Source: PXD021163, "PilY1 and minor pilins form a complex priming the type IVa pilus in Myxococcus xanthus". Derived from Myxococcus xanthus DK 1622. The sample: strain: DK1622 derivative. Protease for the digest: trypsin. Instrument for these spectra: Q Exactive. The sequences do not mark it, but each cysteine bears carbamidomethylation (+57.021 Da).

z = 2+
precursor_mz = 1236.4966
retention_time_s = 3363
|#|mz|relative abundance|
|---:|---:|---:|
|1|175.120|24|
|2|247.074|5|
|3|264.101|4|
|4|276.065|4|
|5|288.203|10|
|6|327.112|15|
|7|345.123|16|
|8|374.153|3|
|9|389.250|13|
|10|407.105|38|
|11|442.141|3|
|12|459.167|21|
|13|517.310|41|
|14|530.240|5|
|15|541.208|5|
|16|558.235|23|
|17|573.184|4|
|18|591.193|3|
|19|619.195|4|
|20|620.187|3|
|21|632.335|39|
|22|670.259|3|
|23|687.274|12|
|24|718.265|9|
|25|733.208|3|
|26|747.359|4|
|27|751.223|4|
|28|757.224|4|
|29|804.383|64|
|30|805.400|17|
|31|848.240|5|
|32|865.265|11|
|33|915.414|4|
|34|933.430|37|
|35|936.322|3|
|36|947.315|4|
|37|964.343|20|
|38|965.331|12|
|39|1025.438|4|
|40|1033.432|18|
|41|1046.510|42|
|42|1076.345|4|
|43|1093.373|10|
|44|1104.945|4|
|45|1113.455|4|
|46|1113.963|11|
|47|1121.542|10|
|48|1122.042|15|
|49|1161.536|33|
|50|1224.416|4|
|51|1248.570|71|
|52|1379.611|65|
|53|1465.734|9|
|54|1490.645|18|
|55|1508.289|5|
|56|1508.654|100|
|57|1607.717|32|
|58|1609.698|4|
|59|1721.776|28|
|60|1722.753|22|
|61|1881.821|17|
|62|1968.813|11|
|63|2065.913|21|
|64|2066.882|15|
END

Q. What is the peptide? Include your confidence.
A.
#1 MDCPSCNVEMSDLEGDDQTLR 0.99

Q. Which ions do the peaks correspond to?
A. {"175.120": "y1 +R", "288.203": "y2 +L", "389.250": "y3 +T", "517.310": "y4 +Q", "632.335": "y5 +D", "747.359": "y6 +D", "804.383": "y7 +G", "933.430": "y8 +E", "1046.510": "y9 +L", "1161.536": "y10 +D", "1248.570": "y11 +S", "1379.611": "y12 +M", "1508.654": "y13 +E", "1607.717": "y14 +V", "1721.776": "y15 +N", "1881.821": "y16 +C", "1968.813": "y17 +S", "1033.432": "y18^2 +P", "1113.455": "y19^2 +C", "247.074": "b2 +MD", "407.105": "b3 +C", "591.193": "b5 +PS", "751.223": "b6 +C", "865.265": "b7 +N", "964.343": "b8 +V", "1093.373": "b9 +E", "1224.416": "b10 +M", "915.414": "y8-H2O", "1490.645": "y13-H2O", "1104.945": "y19-NH3^2", "573.184": "b5-H2O", "733.208": "b6-H2O", "848.240": "b7-NH3", "947.315": "b8-NH3", "1076.345": "b9-NH3", "276.065": "int. DC", "327.112": "int. CPS-H2O", "345.123": "int. CPS", "459.167": "int. PSCN", "558.235": "int. PSCNV", "687.274": "int. PSCNVE"}